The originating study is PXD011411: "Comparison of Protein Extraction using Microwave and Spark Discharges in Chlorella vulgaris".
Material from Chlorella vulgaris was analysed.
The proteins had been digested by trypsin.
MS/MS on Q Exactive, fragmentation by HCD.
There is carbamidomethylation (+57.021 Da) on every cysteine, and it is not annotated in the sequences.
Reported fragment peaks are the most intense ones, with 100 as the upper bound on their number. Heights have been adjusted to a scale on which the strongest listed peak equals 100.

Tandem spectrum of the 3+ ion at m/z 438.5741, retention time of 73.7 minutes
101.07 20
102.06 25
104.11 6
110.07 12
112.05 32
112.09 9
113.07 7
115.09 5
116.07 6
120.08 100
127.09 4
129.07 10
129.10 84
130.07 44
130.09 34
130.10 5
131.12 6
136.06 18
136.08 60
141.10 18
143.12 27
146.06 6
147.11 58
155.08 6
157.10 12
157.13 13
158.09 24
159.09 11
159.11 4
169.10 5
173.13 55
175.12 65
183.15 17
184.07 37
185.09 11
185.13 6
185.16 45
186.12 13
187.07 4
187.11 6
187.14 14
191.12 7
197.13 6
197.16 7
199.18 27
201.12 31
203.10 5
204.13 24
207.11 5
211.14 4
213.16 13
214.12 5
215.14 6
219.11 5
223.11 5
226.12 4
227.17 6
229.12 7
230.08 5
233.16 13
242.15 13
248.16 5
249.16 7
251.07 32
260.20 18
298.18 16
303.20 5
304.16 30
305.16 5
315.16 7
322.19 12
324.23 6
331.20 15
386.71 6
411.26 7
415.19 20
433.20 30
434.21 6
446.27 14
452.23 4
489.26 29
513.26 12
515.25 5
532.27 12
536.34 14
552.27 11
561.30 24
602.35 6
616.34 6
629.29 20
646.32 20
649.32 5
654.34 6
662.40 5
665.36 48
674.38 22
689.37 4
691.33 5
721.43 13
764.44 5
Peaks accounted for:
- 175.12: y1
- 304.16: y2
- 433.20: y3
- 532.27: y4
- 646.32: y5
- 452.23: y8++
- 185.09: b2
- 298.18: b3
- 411.26: b4
- 158.09: y1-NH3
- 415.19: y3-H2O
- 629.29: y5-NH3
- 764.44: b8-H2O
- 157.10: a2
- 102.06: imm(E)
- 112.09: imm(R-NH3)
Proposed sequence: SPLLASVNVEER (confidence 0.99)
Chemical formula: C56H96N16O20
Precursor error: +1.4 ppm
Matched intensity: 19%
Backbone bonds with an ion: 8 of 11
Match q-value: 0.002
Stretches of unproven order: S1-P2, A5-V7